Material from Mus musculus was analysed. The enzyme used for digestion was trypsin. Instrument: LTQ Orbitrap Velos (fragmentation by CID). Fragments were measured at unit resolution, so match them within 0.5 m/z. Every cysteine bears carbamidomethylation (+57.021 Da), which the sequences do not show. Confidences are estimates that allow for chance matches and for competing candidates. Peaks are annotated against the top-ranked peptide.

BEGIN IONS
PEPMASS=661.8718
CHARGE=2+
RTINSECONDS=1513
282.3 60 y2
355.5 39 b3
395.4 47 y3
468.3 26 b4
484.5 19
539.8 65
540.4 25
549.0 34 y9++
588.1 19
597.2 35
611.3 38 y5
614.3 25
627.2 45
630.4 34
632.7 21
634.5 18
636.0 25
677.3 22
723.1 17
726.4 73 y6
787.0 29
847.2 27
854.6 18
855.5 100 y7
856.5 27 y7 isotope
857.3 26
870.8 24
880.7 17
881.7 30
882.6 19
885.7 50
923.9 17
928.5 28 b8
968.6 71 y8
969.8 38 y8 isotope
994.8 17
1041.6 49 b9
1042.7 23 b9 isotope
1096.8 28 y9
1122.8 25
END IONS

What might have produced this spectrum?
{"ILQIEDSEIPR(+10.01)": "99%"}